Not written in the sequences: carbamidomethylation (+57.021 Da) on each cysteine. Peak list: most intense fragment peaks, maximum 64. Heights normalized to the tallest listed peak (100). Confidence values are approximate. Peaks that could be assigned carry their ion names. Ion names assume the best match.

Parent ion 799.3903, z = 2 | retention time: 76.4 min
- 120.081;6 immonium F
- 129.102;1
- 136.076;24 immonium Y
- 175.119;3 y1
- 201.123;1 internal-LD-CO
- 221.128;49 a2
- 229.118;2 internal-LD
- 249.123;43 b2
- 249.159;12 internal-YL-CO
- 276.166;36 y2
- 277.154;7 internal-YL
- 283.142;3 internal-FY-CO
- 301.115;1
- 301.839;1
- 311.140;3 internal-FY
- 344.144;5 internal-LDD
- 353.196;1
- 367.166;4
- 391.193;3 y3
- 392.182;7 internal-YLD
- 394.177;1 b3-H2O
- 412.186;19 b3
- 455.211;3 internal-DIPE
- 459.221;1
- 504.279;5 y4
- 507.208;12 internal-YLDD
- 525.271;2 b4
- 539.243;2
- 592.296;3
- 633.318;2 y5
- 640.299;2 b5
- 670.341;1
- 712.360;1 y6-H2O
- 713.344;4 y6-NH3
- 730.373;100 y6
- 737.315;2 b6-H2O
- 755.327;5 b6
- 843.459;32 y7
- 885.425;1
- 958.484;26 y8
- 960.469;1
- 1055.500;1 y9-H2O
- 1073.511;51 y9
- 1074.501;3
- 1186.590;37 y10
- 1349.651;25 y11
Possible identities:
1. TFYLDDIPELDTR (99%)
Mass error: -0.7 ppm
Share of listed intensity explained: 96%
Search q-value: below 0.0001
Protein match: Phenol 2-monooxygenase (SMACR_00407, A0A8S8ZWK0)
Residues: 542-554
Organism: Sordaria macrospora
Precursor neutral mass: 1596.766 Da
Termini: one end was not made by the enzyme

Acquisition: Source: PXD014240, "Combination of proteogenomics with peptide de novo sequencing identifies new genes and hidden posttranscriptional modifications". The specimen is from Sordaria macrospora. Sample conditions: strain: R19027 (wild type); genotype: wild type; genome: PRJNA391581; material: mycelium; time: 7 days; medium: BMM liquid medium; method: trypsin digestion, pH 8. Proteins were subjected to digestion with trypsin.